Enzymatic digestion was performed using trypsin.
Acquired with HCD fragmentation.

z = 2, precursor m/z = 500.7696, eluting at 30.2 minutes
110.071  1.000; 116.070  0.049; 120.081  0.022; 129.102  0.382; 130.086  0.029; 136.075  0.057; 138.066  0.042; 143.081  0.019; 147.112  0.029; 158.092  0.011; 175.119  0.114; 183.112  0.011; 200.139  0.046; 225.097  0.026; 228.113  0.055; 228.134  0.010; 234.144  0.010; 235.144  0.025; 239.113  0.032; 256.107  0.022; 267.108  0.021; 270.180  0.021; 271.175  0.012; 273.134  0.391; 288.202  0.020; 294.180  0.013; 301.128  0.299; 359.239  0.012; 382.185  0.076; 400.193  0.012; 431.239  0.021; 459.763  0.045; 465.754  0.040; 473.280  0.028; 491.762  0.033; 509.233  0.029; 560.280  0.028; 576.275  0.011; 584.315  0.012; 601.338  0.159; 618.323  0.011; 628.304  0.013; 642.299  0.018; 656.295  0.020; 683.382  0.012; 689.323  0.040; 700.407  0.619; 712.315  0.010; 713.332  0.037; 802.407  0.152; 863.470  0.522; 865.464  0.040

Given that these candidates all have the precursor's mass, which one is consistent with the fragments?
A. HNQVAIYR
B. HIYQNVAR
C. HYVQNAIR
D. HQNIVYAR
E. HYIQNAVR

The answer is C. Count the b and y ions that match: 2 for A, 2 for B, 11 for C, 2 for D and 4 for E.

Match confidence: high
Labelled peaks: 175.119 = y1; 288.202 = y2; 359.239 = y3; 473.280 = y4; 601.338 = y5; 700.407 = y6; 863.470 = y7; 301.128 = b2; 400.193 = b3; 642.299 = b5; 713.332 = b6; 158.092 = y1-NH3; 271.175 = y2-NH3; 584.315 = y5-NH3; 683.382 = y6-NH3; 382.185 = b3-H2O; 273.134 = a2; 491.762 = prec-H2O²⁺; 200.139 = internal-VQ-CO; 228.134 = internal-VQ; 110.071 = imm. H; 136.075 = imm. Y